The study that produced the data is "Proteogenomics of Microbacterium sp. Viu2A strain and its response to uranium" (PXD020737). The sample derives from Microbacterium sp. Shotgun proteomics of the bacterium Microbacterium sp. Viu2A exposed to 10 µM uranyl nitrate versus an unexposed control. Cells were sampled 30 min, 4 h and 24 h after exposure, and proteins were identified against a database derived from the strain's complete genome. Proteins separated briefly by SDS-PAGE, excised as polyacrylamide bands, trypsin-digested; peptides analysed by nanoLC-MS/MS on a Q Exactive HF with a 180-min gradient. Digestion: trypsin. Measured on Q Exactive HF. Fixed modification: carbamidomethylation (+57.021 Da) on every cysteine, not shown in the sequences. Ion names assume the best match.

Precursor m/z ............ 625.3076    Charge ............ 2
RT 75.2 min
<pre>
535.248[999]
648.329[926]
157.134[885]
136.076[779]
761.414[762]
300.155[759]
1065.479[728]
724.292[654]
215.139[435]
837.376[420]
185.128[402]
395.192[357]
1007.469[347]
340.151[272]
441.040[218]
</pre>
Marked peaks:
ion	m/z
y6	724.292
y7 +I	837.376
y9 +DL	1065.479
b2 +AI	185.128
b3 +D	300.155
a2	157.134
Best candidate: AIDLIDESMSR
Confidence: 90%
Theoretical neutral mass: 1248.6020 Da
Matched intensity: 43%
Bond coverage: 4 of 10
Measured neutral mass: 1248.601 Da
Order taken from the database: A1-I2, D6-R11